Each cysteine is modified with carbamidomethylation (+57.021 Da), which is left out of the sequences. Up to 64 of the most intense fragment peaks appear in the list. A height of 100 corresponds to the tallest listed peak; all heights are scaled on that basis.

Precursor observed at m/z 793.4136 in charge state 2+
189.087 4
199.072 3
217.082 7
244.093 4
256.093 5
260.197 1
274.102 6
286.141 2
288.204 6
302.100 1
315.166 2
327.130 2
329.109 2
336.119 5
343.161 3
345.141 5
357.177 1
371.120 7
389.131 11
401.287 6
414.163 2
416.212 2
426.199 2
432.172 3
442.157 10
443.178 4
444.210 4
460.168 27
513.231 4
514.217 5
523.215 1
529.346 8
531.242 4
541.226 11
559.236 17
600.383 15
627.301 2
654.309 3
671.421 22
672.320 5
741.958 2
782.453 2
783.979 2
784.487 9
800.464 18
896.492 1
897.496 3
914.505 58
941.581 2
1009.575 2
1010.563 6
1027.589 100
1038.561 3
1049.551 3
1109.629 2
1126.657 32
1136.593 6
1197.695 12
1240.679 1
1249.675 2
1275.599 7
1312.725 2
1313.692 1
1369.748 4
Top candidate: DTGDAVLNEAAQILR (99%)
Mods: none; Chemical formula: C66H112N20O25; Calculated mass: 1584.8107 Da; Matched intensity: 84%; Backbone bonds with an ion: 12 of 14; Source protein: RNA transcription, translation and transport factor protein (RTRAF, Q9Y224); Taxon: Homo sapiens
Peak annotations: y9+ = 1027.59, y8+ = 914.51, y10+ = 1126.66, b5+ = 460.17, y6+ = 671.42, y7+ = 800.46, b6+ = 559.24, y5+ = 600.38, y11+ = 1197.70, b4+ = 389.13, b6-H2O+ = 541.23, b5-H2O+ = 442.16, y4+ = 529.35, b4-H2O+ = 371.12, b2+ = 217.08, y2+ = 288.20, b3+ = 274.10, y3+ = 401.29, y9-NH3+ = 1010.56, internal TGDA = 345.14, b7+ = 672.32, b3-H2O+ = 256.09, internal NE = 244.09, a2+ = 189.09, a6+ = 531.24, y13+ = 1369.75, b2-H2O+ = 199.07, b7-H2O+ = 654.31, a5+ = 432.17, internal GDAV = 343.16, y12+ = 1312.73, internal DAV = 286.14, y10-NH3+ = 1109.63, y9-H2O+ = 1009.58, y7-H2O+ = 782.45, y8-H2O+ = 896.49, internal LNE = 357.18

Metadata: The sample comes from Homo sapiens. Experimental condition: run type: fraction series; material: cell lysate tryptic digest; method: 2D SCX-RP UHPLC-MS/MS, short gradients; fraction: SCX 5 mM salt step. For these spectra the fragmentation method was HCD.